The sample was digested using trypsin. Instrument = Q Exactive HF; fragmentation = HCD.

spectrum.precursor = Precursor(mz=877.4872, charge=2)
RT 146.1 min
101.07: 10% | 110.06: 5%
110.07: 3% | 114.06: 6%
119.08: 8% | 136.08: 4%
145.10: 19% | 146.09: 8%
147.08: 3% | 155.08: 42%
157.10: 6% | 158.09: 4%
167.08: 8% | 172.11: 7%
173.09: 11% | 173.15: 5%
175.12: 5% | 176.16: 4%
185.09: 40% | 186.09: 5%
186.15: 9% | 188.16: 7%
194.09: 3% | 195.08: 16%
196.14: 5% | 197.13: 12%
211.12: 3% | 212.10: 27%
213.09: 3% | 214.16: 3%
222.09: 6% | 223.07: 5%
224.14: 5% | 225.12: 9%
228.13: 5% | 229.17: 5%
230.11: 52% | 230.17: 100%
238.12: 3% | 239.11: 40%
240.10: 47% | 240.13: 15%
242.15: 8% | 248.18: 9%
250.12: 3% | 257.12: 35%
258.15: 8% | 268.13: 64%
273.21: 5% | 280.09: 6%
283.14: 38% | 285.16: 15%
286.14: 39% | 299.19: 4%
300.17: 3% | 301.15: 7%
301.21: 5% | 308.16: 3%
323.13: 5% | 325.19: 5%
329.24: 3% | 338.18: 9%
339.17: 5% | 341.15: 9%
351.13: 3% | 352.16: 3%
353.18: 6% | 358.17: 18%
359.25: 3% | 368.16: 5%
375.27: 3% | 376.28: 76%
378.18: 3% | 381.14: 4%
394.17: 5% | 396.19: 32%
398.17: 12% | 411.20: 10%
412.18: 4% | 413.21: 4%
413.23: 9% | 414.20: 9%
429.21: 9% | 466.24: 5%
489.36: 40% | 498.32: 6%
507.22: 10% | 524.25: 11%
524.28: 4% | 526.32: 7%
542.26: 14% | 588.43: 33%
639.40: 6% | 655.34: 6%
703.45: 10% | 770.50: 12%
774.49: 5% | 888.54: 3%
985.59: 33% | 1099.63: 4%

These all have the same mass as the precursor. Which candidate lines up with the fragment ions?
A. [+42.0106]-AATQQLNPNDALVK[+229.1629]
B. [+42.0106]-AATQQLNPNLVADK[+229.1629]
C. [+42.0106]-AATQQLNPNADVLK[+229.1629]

C, that is, [+42.0106]-AATQQLNPNADVLK[+229.1629].

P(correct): 99%
Fragment matches:
| m/z | ion |
|---|---|
| 230.17 | intact tag |
| 376.28 | y1 |
| 268.13 | b3-H2O |
| 489.36 | y2 |
| 185.09 | b2 |
| 286.14 | b3 |
| 283.14 | internal PNA |
| 588.43 | y3 |
| 985.59 | y7 |
| 396.19 | b4-H2O |
| 358.17 | internal TQQ |
| 542.26 | b5 |
| 398.17 | internal PNAD |
| 524.25 | b5-H2O |
| 703.45 | y4 |
| 101.07 | imm(Q) |
| 414.20 | b4 |
| 429.21 | internal ATQQ |
| 258.15 | a3 |
| 167.08 | b2-H2O |
| 301.15 | internal ATQ |
| 157.10 | a2 |
| 655.34 | b6 |
| 114.06 | b1 |
| 774.49 | y5 |
| 325.19 | internal LNP |
| 1099.63 | y8 |
| 888.54 | y6 |
| 359.25 | y1-NH3 |